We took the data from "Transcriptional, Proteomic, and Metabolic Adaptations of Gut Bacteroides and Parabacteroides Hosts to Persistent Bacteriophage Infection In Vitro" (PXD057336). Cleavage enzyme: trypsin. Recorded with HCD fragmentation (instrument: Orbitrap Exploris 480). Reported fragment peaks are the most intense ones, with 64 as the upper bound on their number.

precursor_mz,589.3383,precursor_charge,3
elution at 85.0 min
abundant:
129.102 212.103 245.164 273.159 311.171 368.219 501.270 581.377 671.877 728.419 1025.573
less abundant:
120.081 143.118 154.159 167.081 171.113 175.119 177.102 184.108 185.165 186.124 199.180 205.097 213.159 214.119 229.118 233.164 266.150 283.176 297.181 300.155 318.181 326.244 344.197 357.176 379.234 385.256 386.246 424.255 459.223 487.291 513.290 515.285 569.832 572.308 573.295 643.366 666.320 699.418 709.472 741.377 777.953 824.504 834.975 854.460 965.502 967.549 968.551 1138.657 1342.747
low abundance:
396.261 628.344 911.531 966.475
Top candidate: PNVIGFLGGSDKPVPLR - almost certain, 99%
Modified residues: none | Monoisotopic mass: 1764.9887 Da | Species: Bacteroides intestinalis
Marked peaks: 120.08 immonium F | 143.12 IG-CO internal | 171.11 IG internal | 175.12 y1 | 177.10 GF-CO internal | 184.11 a2 | 185.17 VI-CO internal | 186.12 NV-CO internal | 205.10 GF internal | 212.10 b2 | 213.16 VI internal | 214.12 NV internal | 283.18 a3 | 311.17 b3 | 318.18 IGF internal | 385.26 y3 | 396.26 a4 | 424.26 b4 | 513.29 y10(2+) | 569.83 y11(2+) | 581.38 y5 | 628.34 b6 | 643.37 y12(2+) | 671.88 y13(2+) | 709.47 y6 | 728.42 y14(2+) | 777.95 y15(2+) | 824.50 y7 | 834.98 y16(2+) | 911.53 y8 | 968.55 y9 | 1025.57 y10 | 1138.66 y11 | 1342.75 y13